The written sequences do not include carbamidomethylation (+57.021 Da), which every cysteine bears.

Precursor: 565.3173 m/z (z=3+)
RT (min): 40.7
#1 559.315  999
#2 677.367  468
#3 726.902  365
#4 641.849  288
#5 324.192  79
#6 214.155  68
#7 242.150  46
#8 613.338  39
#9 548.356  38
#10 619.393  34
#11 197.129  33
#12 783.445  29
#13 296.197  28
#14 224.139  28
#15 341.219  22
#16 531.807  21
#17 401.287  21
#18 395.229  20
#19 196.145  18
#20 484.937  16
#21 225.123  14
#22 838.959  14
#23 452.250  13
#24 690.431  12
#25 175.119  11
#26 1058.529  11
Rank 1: QLVAGYRESAAFLLR 99%
Modifications: none
Formula: C77H124N22O21
Mass error: -0.6 ppm
Measured neutral mass: 1692.930 Da
Order taken from the database: R7-S9
Fragment matches: y1 175.119, a2 214.155, b2-H2O 224.139, b2-NH3 225.123, b2 242.150, b3-NH3 324.192, b3 341.219, b4-NH3 395.229, y3 401.287, b5-NH3 452.250, y13 3+ 484.937, y9 2+ 531.807, y4 548.356, prec-H2O 3+ 559.315, y10 2+ 613.338, y5 619.393, y11 2+ 641.849, y12 2+ 677.367, y6 690.431, y13 2+ 726.902, y14 2+ 783.445, b10-NH3 1058.529

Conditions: Sample conditions: run type: standard. Fragmentation = HCD. Material: synthetic peptides.